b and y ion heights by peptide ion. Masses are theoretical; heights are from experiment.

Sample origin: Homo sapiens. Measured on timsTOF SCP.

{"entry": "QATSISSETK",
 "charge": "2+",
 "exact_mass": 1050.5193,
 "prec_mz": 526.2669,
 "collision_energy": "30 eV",
 "mz_values": [248.160,301.151,377.203,464.235,551.267,664.351,751.383,852.431,905.421,923.468],
 "intensity_values": [63,58,37,16,52,100,54,46,70,54],
 "label": ["y2","b3","y3","y4","y5","y6","y7","y8","b9","y9"]}

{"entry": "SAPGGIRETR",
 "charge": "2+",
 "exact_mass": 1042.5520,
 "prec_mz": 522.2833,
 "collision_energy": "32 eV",
 "mz_values": [256.129,276.167,405.209,483.256,561.310,639.357,731.416,768.400,788.437,869.448,885.490],
 "intensity_values": [10,100,50,38,19,28,26,25,21,28,33],
 "label": ["b3","y2","y3","b6","y4","b7","y6","b8","y7","b9","y8"]}

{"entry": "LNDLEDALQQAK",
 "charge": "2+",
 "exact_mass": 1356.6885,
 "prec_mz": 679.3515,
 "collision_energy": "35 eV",
 "mz_values": [228.134,343.161,346.208,456.245,474.267,585.288,587.351,658.388,700.315,771.352,773.415,884.436,902.458,1012.495,1015.542,1130.569,1140.553,1244.612],
 "intensity_values": [8,100,18,12,27,6,28,9,14,7,22,8,38,4,13,15,4,8],
 "label": ["b2","b3","y3","b4","y4","b5","y5","y6","b6","b7","y7","b8","y8","b9","y9","y10","b10","y11"]}

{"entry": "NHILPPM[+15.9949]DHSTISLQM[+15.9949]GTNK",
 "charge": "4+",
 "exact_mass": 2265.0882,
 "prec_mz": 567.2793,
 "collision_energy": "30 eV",
 "mz_values": [362.203,365.193,419.225,478.277,566.260,575.330,598.303,630.296,694.319,730.354,846.390,894.435],
 "intensity_values": [79,54,74,100,61,44,73,74,45,50,62,29],
 "label": ["y3","b3","y4","b4","y5","b5","y11^2+","b11^2+","y6","b13^2+","y15^2+","y8"]}

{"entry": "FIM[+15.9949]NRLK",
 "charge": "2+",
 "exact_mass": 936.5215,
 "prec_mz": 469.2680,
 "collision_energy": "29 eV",
 "mz_values": [260.197,261.160,408.195,416.298,530.341,677.376,678.339,790.460],
 "intensity_values": [61,71,37,57,60,35,65,100],
 "label": ["y2","b2","b3","y3","y4","y5","b5","y6"]}

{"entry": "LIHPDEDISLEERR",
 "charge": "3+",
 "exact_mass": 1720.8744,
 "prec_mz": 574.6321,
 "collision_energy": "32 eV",
 "mz_values": [230.635,295.156,331.220,351.698,364.234,395.214,451.756,460.263,461.287,509.270,567.295,573.791,589.305,631.305,631.817,679.831,696.338,702.389,705.357,748.360,789.421,804.902,820.384,902.505,1017.532,1020.500,1146.575],
 "intensity_values": [16,10,13,9,39,13,23,8,4,20,7,21,8,22,14,100,16,13,7,23,8,13,13,5,9,2,9],
 "label": ["y3^2+","y4^2+","y2","y5^2+","b3","y6^2+","y7^2+","y3","b4","y8^2+","b10^2+","y9^2+","y4","y10^2+","b11^2+","y11^2+","b12^2+","y5","b6","y12^2+","y6","y13^2+","b7","y7","y8","b9","y9"]}

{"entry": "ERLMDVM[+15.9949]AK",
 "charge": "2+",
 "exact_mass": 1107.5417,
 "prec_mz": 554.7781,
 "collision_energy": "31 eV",
 "mz_values": [218.150,286.151,365.185,399.235,464.254,530.276,579.281,645.302,710.321,744.371,823.405,891.406,962.443],
 "intensity_values": [58,100,39,29,30,41,23,74,34,55,31,22,10],
 "label": ["y2","b2","y3","b3","y4","b4","y5","b5","y6","b6","y7","b7","b8"]}

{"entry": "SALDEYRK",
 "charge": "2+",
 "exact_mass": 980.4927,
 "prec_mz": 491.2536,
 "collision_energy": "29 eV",
 "mz_values": [272.160,303.214,387.187,466.277,595.320,710.347,823.431,835.394,894.468],
 "intensity_values": [18,38,6,69,59,100,82,26,42],
 "label": ["b3","y2","b4","y3","y4","y5","y6","b7","y7"]}

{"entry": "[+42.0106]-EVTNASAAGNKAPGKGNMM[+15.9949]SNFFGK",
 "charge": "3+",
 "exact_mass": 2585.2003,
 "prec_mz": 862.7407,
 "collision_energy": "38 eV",
 "mz_values": [372.177,486.219,627.310,751.350,786.363,900.930,936.448,971.967,1015.483,1051.001,1158.547],
 "intensity_values": [52,29,7,52,51,61,41,49,49,100,45],
 "label": ["b3","b4","b13^2+","y14^2+","b8","y17^2+","y18^2+","y19^2+","y20^2+","y21^2+","y23^2+"]}

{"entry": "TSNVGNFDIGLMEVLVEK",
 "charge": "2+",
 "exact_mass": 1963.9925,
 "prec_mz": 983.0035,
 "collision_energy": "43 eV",
 "mz_values": [276.155,303.130,375.224,402.198,488.308,573.263,587.376,720.331,835.358,847.459,948.442,1017.565,1118.548,1130.649,1245.676,1392.744,1662.877],
 "intensity_values": [82,100,48,57,96,76,98,39,72,9,9,32,93,37,55,47,9],
 "label": ["y2","b3","y3","b4","y4","b6","y5","b7","b8","y7","b9","y9","b11","y10","y11","y12","y15"]}

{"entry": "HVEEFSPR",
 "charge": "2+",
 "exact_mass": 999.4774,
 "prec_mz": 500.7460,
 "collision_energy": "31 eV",
 "mz_values": [237.135,272.172,359.204,495.220,506.272,635.315,642.288,764.357,863.426],
 "intensity_values": [40,47,21,34,19,74,22,100,29],
 "label": ["b2","y2","y3","b4","y4","y5","b5","y6","y7"]}

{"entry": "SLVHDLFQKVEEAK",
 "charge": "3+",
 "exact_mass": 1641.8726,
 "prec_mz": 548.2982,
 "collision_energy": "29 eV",
 "mz_values": [276.642,300.192,437.251,476.235,552.278,575.304,603.822,665.362,672.351,703.398,713.372,721.886,812.430,831.457,940.489,978.525],
 "intensity_values": [100,53,54,53,53,19,73,34,67,47,77,58,38,46,40,41],
 "label": ["b5^2+","b3","b4","y4","b5","y5","y10^2+","b6","y11^2+","y6","b12^2+","y12^2+","b7","y7","b8","y8"]}

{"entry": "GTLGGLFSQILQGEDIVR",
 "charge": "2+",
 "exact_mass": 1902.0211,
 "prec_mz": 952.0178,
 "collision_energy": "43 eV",
 "mz_values": [274.187,646.356,688.362,733.388,816.421,861.446,929.505,974.531,1257.680],
 "intensity_values": [31,23,29,22,100,4,35,26,4],
 "label": ["y2","b7","y6","b8","y7","b9","y8","b10","y11"]}

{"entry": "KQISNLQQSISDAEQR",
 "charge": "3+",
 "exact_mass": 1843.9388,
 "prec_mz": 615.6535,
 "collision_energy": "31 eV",
 "mz_values": [257.161,303.178,342.706,370.245,406.735,409.704,432.220,457.277,470.764,503.257,514.280,517.249,570.822,571.320,581.278,614.338,618.284,684.404,705.316,812.462,818.400,905.432,940.521,1027.553,1033.491],
 "intensity_values": [10,34,18,33,15,11,18,14,9,41,22,19,20,44,9,12,50,28,100,34,46,33,12,7,12],
 "label": ["b2","y2","b6^2+","b3","b7^2+","y7^2+","y3","b4","b8^2+","y4","b9^2+","y9^2+","b10^2+","b5","y10^2+","b11^2+","y5","b6","y6","b7","y7","y8","b8","b9","y9"]}